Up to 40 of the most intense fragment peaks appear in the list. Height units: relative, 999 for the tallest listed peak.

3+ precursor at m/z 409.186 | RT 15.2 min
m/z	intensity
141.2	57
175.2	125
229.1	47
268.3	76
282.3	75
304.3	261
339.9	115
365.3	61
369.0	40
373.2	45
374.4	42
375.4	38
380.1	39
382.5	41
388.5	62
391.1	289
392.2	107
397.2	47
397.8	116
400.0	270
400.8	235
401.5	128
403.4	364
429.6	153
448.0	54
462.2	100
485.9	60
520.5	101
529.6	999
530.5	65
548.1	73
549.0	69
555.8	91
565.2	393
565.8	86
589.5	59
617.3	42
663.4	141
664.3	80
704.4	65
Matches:
1. PASLGHDDEER (99%)
Elemental formula: C49H76N16O21 | Calculated monoisotopic mass: 1224.5371 Da | Bond coverage: 9 of 10 | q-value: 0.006 | Protein: Formate acetyltransferase (SAMN02745229_02783, A0A1M5ZWD1) | Taxon: Butyrivibrio fibrisolvens | Observed mass: 1224.536 Da | Specificity: one end was not made by the enzyme
Annotated peaks: 175.2 is y1+ | 304.3 is y2+ | 663.4 is y5+ | 429.6 is y7++ | 485.9 is y8++ | 529.6 is y9++ | 565.2 is y10++ | 282.3 is b6++ | 339.9 is b7++ | 397.2 is b8++ | 462.2 is b9++ | 520.5 is y9-H2O++ | 555.8 is y10-H2O++ | 141.2 is a2+ | 403.4 is parent-H2O+++ | 664.3 is y5+ M+1

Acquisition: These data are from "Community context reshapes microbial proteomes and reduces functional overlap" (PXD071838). Proteins were subjected to digestion with trypsin. Fragmentation type: CID. Fragment tolerance: 0.5 m/z.